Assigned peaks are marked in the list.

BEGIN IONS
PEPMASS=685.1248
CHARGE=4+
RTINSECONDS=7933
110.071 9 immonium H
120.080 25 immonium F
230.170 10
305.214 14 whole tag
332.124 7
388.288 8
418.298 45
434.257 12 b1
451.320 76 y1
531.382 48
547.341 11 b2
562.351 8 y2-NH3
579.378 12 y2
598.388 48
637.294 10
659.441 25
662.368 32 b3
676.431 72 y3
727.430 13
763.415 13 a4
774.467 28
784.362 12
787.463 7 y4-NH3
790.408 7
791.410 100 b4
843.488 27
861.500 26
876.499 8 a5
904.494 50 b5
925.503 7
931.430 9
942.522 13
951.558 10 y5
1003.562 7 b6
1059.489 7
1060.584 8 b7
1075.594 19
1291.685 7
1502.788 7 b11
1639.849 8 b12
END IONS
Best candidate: [+304.2071]-ELDELVGAIEEHFFQPQK[+304.2071] (0.99)
Formula: C113[13C]14H195N25[15N]4O37
Mass error: +3.0 ppm
Matched intensity: 56%
Cleavages seen: 13 of 17
Neutral mass: 2736.470 Da

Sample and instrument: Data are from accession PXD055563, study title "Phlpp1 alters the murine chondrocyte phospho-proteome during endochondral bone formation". The sample was prepared from Mus musculus. Sample conditions: material: chondrocytes; extract: total protein (unenriched); fraction: 06. Cleaved with trypsin. Instrument: Orbitrap Fusion Lumos.